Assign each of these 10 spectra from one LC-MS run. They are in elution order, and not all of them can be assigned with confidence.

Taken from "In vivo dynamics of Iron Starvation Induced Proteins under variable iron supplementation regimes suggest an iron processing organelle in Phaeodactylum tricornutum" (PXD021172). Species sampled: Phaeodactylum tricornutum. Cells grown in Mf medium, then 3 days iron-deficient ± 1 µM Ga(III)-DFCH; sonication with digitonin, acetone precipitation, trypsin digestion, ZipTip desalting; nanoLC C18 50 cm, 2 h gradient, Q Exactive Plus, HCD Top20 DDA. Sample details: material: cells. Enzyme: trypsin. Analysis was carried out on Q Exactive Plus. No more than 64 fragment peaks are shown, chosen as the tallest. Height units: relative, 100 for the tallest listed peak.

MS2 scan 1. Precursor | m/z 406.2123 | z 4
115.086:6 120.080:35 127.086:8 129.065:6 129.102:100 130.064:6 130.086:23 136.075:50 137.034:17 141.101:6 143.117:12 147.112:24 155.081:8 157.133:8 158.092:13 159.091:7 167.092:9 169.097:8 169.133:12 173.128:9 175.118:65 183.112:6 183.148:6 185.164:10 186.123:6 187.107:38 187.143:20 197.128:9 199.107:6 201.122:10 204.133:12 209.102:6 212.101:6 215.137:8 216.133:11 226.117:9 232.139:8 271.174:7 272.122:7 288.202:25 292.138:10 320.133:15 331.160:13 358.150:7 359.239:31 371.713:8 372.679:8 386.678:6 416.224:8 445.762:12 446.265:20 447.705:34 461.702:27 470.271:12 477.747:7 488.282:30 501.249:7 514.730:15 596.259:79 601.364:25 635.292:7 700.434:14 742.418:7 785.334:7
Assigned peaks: 158.092 y_1-NH3, 175.118 y_1, 199.107 b_2-NH3, 216.133 b_2, 271.174 y_2-NH3, 288.202 y_2, 331.160 b_3, 359.239 y_3, 445.762 y_8-H2O^2, 461.702 b_8^2, 470.271 y_4-H2O, 488.282 y_4, 601.364 y_5, 700.434 y_6, 785.334 b_7
Hits:
  SKDTH(ox)EAHVIEAIR (prob. 55%)
  SKDTHEAH(ox)VIEAIR (prob. 15%)
The peaks do not settle the modification site.

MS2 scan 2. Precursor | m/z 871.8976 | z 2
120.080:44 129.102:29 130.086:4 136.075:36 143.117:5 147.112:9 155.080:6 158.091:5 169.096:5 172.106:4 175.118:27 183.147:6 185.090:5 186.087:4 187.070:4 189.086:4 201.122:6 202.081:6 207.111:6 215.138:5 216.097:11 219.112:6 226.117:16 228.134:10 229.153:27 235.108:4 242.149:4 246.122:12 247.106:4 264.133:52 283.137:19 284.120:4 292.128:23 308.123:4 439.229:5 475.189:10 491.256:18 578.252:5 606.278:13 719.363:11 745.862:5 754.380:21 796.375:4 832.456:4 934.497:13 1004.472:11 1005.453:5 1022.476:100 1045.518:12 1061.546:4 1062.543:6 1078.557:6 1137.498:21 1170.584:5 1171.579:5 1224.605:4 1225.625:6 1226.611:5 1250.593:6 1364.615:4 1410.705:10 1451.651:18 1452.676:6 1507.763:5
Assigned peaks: 120.080 imm F, 136.075 imm Y, 158.091 y_1-NH3, 175.118 y_1, 201.122 internal VT, 202.081 internal SN, 207.111 internal FS-CO, 228.134 internal NL, 235.108 internal FS, 264.133 a_2, 292.128 b_2, 439.229 y_3, 475.189 b_4-H2O, 606.278 b_5, 796.375 y_6, 1004.472 y_8-H2O, 1005.453 y_8-NH3, 1022.476 y_8, 1137.498 y_9, 1250.593 y_10, 1364.615 y_11, 1451.651 y_12
Hits:
  (cam)-SFSNLDPEEEVTYR (prob. 60%)

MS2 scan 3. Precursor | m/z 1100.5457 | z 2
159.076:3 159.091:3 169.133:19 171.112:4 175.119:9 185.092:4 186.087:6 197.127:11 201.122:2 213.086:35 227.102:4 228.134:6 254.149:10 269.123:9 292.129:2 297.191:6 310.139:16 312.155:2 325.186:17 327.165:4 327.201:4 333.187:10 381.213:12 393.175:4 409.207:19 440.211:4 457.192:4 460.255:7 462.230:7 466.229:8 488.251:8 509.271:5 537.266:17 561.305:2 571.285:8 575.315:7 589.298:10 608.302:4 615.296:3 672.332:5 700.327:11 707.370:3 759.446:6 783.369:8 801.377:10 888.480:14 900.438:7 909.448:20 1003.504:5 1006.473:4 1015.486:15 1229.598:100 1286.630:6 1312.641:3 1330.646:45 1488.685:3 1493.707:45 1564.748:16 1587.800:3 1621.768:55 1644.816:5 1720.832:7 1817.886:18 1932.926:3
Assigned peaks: 159.076 internal SA, 169.133 internal VP-CO, 171.112 b_2, 175.119 y_1, 185.092 internal PN(deam)-CO, 197.127 internal VP, 213.086 internal PN(deam), 227.102 internal PE, 228.134 internal VGA, 254.149 internal PVG, 292.129 internal GAY, 310.139 internal PN(deam)P, 312.155 internal VPN(deam), 325.186 internal PVGA, 333.187 y_3, 393.175 internal GAYT, 409.207 internal VPN(deam)P, 462.230 y_4, 466.229 internal PN(deam)PVG, 488.251 internal PVGAY, 537.266 internal PN(deam)PVGA, 561.305 b_6-H2O, 575.315 y_5, 589.298 internal PVGAYT, 707.370 b_8, 888.480 y_8, 900.438 y_17-H2O^2, 909.448 y_17^2, 1003.504 y_9, 1006.473 y_19-H2O^2, 1015.486 y_19^2, 1229.598 y_11, 1312.641 y_12-H2O, 1330.646 y_12, 1493.707 y_13, 1564.748 y_14, 1621.768 y_15, 1720.832 y_16, 1817.886 y_17, 1932.926 y_18
Hits:
  AVPN(deam)PVGAYTPEDEALLESAR (prob. 98%)
Molecular formula: C96H150N24O35
Monoisotopic mass: 2199.0695 Da
Bonds covered: 15 of 20
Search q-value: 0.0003
Source protein: methionine--tRNA ligase (PHATRDRAFT_29029, B7G4V2)
Taxon: Phaeodactylum tricornutum

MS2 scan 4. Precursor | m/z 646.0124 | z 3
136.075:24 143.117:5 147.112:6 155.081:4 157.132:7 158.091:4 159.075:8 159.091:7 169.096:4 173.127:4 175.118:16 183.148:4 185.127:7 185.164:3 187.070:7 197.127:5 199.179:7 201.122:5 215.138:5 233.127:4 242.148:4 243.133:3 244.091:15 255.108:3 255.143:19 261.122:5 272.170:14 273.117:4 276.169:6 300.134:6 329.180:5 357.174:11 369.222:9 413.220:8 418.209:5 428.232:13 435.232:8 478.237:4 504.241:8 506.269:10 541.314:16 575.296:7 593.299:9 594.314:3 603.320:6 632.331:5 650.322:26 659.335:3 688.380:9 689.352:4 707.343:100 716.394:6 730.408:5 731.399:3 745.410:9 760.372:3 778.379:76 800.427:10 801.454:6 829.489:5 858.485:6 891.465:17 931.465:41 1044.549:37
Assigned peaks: 136.075 imm Y, 157.132 internal IA-CO, 158.091 y_1-NH3, 159.075 a_2, 169.096 internal PA, 175.118 y_1, 185.127 internal IA, 187.070 b_2, 233.127 internal YP-CO, 242.148 internal AGL, 244.091 b_3, 255.143 y_2-NH3, 261.122 internal YP, 272.170 y_2, 273.117 internal AGGS, 276.169 internal FK, 300.134 internal PAM, 329.180 a_4, 357.174 b_4, 413.220 internal PAMI, 418.209 y_3-NH3, 428.232 internal KPAM, 435.232 y_3, 504.241 b_5, 506.269 y_4, 593.299 y_5, 632.331 b_6, 650.322 y_6, 707.343 y_7, 716.394 y_14^2, 760.372 y_8-H2O, 778.379 y_8, 800.427 b_8, 891.465 y_9, 931.465 b_9, 1044.549 b_10
Hits:
  DAGLFKPAMIIAGGSAYPR with an M+1 precursor (prob. 99%)
Molecular formula: C88H139N23O24S
Monoisotopic mass: 1934.0084 Da
Bonds covered: 16 of 18
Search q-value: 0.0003
Source protein: Serine hydroxymethyltransferase (PTTT1_LOCUS44092, A0A8J9TKJ8)
Taxon: Phaeodactylum tricornutum

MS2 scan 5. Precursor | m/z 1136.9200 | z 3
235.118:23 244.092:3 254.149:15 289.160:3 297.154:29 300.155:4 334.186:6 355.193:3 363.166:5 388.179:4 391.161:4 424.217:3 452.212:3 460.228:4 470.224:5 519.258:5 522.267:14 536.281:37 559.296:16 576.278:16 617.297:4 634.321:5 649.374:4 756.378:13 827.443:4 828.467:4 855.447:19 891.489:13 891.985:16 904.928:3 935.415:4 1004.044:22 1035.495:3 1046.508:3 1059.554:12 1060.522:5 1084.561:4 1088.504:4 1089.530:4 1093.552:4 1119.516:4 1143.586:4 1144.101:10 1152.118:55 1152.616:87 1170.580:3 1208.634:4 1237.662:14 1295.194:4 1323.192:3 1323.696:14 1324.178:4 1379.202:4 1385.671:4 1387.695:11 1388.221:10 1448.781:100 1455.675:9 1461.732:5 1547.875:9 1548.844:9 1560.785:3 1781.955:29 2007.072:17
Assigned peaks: 235.118 internal PH, 254.149 b_3-H2O, 297.154 internal PAQ, 334.186 internal PHV, 355.193 b_4-H2O, 363.166 internal TNF, 391.161 internal NFE, 460.228 internal PQPH, 470.224 b_5-NH3, 519.258 y_4-NH3, 522.267 internal PAQPQ, 536.281 y_4, 559.296 internal PQPHV, 617.297 b_6-NH3, 634.321 b_6, 649.374 y_5, 891.489 y_15^2, 891.985 y_15^2 13C, 935.415 b_9, 1004.044 y_17^2, 1059.554 y_18-NH3^2, 1088.504 b_11-NH3, 1143.586 y_20-NH3^2, 1152.118 y_20^2, 1152.616 y_20^2 13C, 1323.192 y_24^2, 1323.696 y_24^2 13C, 1379.202 y_25-NH3^2, 1387.695 y_25^2, 1448.781 y_12, 1547.875 y_13, 1781.955 y_15, 2007.072 y_17
Hits:
  VTATNFEGDGIPAQPQPHVPALNYQLLPYTR with an M+1 precursor (prob. 60%)
  VTATNFEGDGIPAQ(deam)PQPHVPALNYQLLPYTR (prob. 30%)
Either deamidation, or the instrument picked a heavier isotope.
Source protein: Uncharacterized protein (PTTT1_LOCUS48955, A0A8J9SH51)
Taxon: Phaeodactylum tricornutum

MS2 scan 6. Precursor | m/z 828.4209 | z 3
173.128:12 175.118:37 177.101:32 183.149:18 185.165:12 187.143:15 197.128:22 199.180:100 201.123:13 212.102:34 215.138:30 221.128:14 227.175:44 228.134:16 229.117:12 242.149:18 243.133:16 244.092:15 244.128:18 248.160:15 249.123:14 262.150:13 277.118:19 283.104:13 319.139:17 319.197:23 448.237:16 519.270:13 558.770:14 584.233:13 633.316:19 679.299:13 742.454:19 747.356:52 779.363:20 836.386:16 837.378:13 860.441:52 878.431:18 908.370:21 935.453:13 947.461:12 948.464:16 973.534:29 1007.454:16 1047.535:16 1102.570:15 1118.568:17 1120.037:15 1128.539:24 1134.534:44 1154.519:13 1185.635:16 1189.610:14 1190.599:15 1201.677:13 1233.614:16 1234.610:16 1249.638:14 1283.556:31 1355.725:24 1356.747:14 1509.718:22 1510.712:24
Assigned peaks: 199.180 a_2, 227.175 b_2, 248.160 y_2, 319.197 y_3, 448.237 y_4, 519.270 y_5, 558.770 b_10-H2O^2, 633.316 y_6, 747.356 y_7, 860.441 y_8, 973.534 y_9, 1102.570 y_10, 1120.037 y_20-NH3^2, 1128.539 y_20^2, 1134.534 b_10, 1233.614 b_11, 1234.610 b_11 13C, 1249.638 y_11, 1509.718 b_13, 1510.712 b_13 13C
Hits:
  LLTFDDRTGDVFELLNNAEATK with an M+1 precursor (prob. 99%)
Molecular formula: C109H172N28O38
Monoisotopic mass: 2481.2387 Da
Bonds covered: 12 of 21
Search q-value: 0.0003
Source protein: Apyrase (PHATRDRAFT_14301, B7G4G2)
Taxon: Phaeodactylum tricornutum

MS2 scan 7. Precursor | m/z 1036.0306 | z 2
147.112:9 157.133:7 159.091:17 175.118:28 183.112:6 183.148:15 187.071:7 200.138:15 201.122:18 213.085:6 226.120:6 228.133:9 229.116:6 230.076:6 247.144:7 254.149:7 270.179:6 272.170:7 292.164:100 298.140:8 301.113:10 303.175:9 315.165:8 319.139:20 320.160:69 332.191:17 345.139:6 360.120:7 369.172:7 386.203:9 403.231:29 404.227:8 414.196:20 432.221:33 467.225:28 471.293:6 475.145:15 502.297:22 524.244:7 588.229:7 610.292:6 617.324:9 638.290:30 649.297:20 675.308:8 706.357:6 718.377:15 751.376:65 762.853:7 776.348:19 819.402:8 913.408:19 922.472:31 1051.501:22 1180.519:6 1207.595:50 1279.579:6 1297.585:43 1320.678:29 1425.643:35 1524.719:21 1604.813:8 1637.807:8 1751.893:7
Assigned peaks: 147.112 y_1, 187.071 internal EG, 200.138 y_2-H2O, 201.122 y_2-NH3, 228.133 internal NI, 229.116 internal VE, 270.179 internal LGV, 292.164 a_2, 315.165 y_3-NH3, 319.139 internal FGN, 320.160 b_2, 332.191 y_3, 386.203 y_4-NH3, 403.231 y_4, 432.221 internal FGNI, 467.225 b_3, 502.297 y_5, 524.244 b_4, 617.324 y_6, 638.290 b_5, 718.377 y_7, 751.376 b_6, 922.472 y_9, 1051.501 y_10, 1207.595 y_12, 1320.678 y_13, 1604.813 y_16, 1751.893 y_17
Hits:
  (cam)-VYFGNILGVEGFTDVANAK (prob. 75%)

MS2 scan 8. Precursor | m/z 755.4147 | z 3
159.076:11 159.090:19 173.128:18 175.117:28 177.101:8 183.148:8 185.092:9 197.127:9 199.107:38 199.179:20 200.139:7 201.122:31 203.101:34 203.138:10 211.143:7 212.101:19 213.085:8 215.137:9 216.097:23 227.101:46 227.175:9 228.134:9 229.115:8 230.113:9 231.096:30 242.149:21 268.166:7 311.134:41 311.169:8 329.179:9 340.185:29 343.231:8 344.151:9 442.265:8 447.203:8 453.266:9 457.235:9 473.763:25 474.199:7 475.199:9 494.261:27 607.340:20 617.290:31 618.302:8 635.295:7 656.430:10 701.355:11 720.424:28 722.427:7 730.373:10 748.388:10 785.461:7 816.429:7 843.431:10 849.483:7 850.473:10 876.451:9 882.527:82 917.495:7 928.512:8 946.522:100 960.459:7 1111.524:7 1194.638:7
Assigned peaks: 203.101 a_2, 213.085 b_2-H2O, 231.096 b_2, 311.169 internal TNL-H2O, 329.179 internal TNL, 340.185 internal LPE, 344.151 internal QTN, 442.265 internal TNLL, 453.266 internal LLPE, 457.235 internal IQTN, 473.763 y_8^2, 494.261 y_4, 607.340 y_5, 617.290 b_6-H2O, 635.295 b_6, 656.430 y_6-CH4SO, 720.424 y_6, 730.373 b_7-H2O, 748.388 b_7, 849.483 y_7, 876.451 b_8, 882.527 y_8-CH4SO, 928.512 y_8-H2O, 946.522 y_8, 960.459 b_9-NH3
Hits:
  TEGSFLIQTNLLPEILTM(ox)VK with an M+1 precursor (prob. 90%)
Molecular formula: C102H171N23O32S
Monoisotopic mass: 2262.2181 Da
Bonds covered: 9 of 19
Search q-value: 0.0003
Source protein: NADH dehydrogenase subunit 9-ribosomal protein S14 fusion protein (nad9-rps14, A0A6G7IVZ7)
Taxon: Phaeodactylum tricornutum

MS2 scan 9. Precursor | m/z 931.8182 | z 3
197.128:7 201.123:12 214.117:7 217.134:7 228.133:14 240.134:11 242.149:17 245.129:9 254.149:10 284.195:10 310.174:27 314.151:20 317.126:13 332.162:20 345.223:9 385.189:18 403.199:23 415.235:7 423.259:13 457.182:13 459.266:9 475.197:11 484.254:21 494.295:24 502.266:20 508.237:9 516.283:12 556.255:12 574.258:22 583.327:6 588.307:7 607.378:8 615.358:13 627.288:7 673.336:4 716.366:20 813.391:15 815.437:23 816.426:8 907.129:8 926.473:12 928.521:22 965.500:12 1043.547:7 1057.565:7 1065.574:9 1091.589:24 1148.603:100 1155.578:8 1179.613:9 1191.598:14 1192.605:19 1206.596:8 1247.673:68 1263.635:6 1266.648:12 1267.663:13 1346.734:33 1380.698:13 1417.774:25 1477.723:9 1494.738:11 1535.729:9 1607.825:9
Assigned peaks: 240.134 b_3-H2O, 310.174 y_2, 317.126 internal C(cam)GV, 423.259 y_3, 457.182 b_5-H2O, 475.197 b_5, 494.295 y_4, 556.255 b_6-H2O, 574.258 b_6, 607.378 y_5, 673.336 b_7, 813.391 b_9-H2O, 926.473 b_10-H2O, 1057.565 b_11, 1065.574 y_9, 1179.613 y_10, 1266.648 y_11, 1380.698 y_12, 1477.723 y_13-NH3, 1494.738 y_13, 1607.825 y_14
Hits:
  VSAC(cam)GVVASILQ(deam)LNNSNSEELLALYK (prob. 55%)
  VSAC(cam)GVVASILQLNNSNSEELLALYK with an M+1 precursor (prob. 35%)
Either deamidation, or the instrument picked a heavier isotope.
Source protein: Uncharacterized protein (PTTT1_LOCUS29777, A0A8J9TPZ3)
Taxon: Phaeodactylum tricornutum

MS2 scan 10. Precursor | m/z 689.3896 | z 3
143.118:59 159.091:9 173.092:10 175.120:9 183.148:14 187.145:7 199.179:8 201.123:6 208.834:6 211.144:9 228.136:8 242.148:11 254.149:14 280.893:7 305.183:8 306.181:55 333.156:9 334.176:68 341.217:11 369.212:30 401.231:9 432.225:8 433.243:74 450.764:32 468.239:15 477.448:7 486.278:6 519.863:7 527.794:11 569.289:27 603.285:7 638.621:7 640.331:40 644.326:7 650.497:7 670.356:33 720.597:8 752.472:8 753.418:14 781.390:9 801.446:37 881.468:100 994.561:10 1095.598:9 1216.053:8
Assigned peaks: 143.118 a_1, 173.092 internal AT, 242.148 internal LGA, 305.183 y_3, 306.181 a_2, 334.176 b_2, 369.212 internal PSAI, 433.243 b_3, 468.239 y_4, 569.289 y_5, 640.331 y_6, 670.356 b_6-H2O, 753.418 y_7, 801.446 b_7, 881.468 y_9, 994.561 y_10, 1095.598 y_11
Hits:
  (cam)-IYVPSAIVATLGALATYGTK (prob. 75%)